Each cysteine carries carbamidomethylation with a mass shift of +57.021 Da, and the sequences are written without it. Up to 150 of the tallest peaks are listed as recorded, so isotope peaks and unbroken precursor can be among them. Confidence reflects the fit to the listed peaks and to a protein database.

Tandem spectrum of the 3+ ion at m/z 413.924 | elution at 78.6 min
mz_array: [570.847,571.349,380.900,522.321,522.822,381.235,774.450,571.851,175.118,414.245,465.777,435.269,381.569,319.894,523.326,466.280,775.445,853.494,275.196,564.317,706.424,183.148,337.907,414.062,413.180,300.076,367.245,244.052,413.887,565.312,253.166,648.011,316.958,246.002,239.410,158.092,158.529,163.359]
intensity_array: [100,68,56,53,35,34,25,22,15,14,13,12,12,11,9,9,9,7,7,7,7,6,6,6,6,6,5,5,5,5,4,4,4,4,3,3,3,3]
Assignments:
mz,ion
158.092,y1-NH3+
175.118,y1+
367.245,int PLR
380.900,y9+++
381.235,y9+++ 13C
381.569,y9+++ 13C2
435.269,y3+
465.777,y7++
466.280,y7++ 13C
522.321,y8++
522.822,y8++ 13C
523.326,y8++ 13C2
564.317,y4+
570.847,y9++
571.349,y9++ 13C
571.851,y9++ 13C2
706.424,int PLRPIE
774.450,y6+
Proposed peptide: VPLRPIEFIR (confident)
Formula: C59H98N16O13 | Intensity explained: 80% | Backbone bonds with an ion: 7 of 9 | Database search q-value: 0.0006 | Residues the ladder does not order: P5-I6, F8-I9

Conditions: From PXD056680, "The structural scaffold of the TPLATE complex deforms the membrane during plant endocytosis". Species sampled: Arabidopsis thaliana. Digest: trypsin.